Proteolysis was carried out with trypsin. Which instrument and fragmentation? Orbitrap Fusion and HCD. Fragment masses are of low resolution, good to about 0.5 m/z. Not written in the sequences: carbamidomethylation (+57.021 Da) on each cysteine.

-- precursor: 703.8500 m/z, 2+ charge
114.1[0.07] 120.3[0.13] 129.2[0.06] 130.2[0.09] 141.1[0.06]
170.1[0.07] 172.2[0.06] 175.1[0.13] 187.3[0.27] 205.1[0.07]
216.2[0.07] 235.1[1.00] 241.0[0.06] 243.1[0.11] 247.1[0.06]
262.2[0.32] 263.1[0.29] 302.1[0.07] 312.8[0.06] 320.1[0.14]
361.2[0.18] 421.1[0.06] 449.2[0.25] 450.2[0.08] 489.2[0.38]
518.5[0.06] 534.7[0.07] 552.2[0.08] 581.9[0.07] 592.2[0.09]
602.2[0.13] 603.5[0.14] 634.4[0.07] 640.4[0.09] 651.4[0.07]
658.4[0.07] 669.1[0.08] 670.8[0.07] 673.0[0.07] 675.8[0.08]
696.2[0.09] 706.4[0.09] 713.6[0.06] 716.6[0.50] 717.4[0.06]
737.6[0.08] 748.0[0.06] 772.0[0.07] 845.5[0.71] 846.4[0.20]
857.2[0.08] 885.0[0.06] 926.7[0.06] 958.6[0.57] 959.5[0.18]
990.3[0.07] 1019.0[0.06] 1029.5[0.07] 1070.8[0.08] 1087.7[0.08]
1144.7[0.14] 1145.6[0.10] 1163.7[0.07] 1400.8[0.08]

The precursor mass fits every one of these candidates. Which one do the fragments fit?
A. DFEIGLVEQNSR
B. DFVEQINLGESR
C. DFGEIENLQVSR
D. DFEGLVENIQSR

C; DFGEIENLQVSR.

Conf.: confident, 99%
Explained peaks: y1+ at 175.1 | y2+ at 262.2 | y3+ at 361.2 | y4+ at 489.2 | y5+ at 602.2 | y6+ at 716.6 | y7+ at 845.5 | y8+ at 958.6 | y9+ at 1087.7 | y10+ at 1144.7 | b2+ at 263.1 | b3+ at 320.1 | b4+ at 449.2 | b10+ at 1145.6 | b3-H2O+ at 302.1 | b9-NH3+ at 1029.5 | a2+ at 235.1 | a4+ at 421.1 | imm F at 120.3 | b4+ isotope at 450.2 | y6+ isotope at 717.4 | y7+ isotope at 846.4 | y8+ isotope at 959.5